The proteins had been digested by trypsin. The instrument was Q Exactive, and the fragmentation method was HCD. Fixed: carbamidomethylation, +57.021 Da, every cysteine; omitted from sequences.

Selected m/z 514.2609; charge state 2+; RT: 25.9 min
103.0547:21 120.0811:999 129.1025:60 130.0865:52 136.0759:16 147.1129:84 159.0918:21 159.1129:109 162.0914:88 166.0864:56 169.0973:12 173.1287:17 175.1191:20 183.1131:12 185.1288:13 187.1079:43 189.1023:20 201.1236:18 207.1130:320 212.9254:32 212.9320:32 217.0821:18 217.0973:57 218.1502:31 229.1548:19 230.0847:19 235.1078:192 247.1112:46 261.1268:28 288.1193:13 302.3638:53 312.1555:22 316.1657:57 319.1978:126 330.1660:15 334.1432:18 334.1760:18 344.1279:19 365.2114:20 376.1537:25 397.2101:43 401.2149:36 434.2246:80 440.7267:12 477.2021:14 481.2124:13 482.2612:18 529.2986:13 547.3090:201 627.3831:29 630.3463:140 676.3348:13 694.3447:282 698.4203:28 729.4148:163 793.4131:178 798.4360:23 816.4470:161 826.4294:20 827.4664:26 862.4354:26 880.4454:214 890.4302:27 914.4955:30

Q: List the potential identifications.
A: FSVM(+15.99)LDTAK
Estimated confidence: 0.99

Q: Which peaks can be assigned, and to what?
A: 147.1129 y1 +K, 218.1502 y2 +A, 319.1978 y3 +T, 434.2246 y4 +D, 547.3090 y5 +L, 694.3447 y6 +M(+15.99), 793.4131 y7 +V, 397.2101 y7++, 880.4454 y8 +S, 440.7267 y8++, 235.1078 b2 +FS, 334.1760 b3 +V, 481.2124 b4 +M(+15.99), 129.1025 y1-H2O, 130.0865 y1-NH3, 201.1236 y2-NH3, 529.2986 y5-H2O, 630.3463 y6-CH4SO, 676.3348 y6-H2O, 729.4148 y7-CH4SO, 365.2114 y7-CH4SO++, 816.4470 y8-CH4SO, 862.4354 y8-H2O, 217.0973 b2-H2O, 316.1657 b3-H2O, 207.1130 a2, 482.2612 precursor-CH4SO++, 159.1129 SV-CO internal, 169.0973 SV-H2O internal, 187.1079 SV internal, 217.0821 DT internal, 247.1112 VM(+15.99) internal, 261.1268 M(+15.99)L internal, 288.1193 DTA internal, 312.1555 LDT-H2O internal, 330.1660 LDT internal, 334.1432 SVM(+15.99) internal, 376.1537 M(+15.99)LD internal, 477.2021 M(+15.99)LDT internal, 120.0811 F immonium

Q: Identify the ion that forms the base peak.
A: The ion at m/z 120.0811 is F immonium, corresponding to the immonium ion of phenylalanine.

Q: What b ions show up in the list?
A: b2, b3 and b4.